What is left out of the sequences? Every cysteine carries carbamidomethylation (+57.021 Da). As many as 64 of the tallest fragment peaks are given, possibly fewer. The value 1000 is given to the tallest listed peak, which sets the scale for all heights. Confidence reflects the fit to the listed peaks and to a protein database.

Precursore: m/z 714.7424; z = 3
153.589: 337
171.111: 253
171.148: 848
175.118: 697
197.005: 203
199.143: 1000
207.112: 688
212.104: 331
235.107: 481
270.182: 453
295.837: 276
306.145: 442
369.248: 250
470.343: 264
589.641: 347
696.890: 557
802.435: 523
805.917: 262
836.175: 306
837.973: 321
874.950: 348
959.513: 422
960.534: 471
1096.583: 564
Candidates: {"VVVAVAPNPAKHPLFNLAER": "very likely"}
Molecular formula: C99H160N28O25 | Error: -2.6 ppm | Backbone bonds with an ion: 6 of 19 | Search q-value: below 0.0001 | Observed mass: 2141.205 Da | Residues the ladder does not order: V3-A4, V5-A6, P7-N8, P9-K11, H12-E19
Interpreted peaks: 171.111 [internal VA]; 171.148 [a2]; 175.118 [y1]; 199.143 [b2]; 212.104 [internal PN]; 270.182 [internal VVA]; 369.248 [b4]; 696.890 [y12++]; 802.435 [y14++]; 1096.583 [y9]

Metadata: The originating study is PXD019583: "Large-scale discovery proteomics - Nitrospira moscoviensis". The sample comes from Nitrospira moscoviensis. Peptides were produced with trypsin as the protease. Instrument of acquisition: Q Exactive.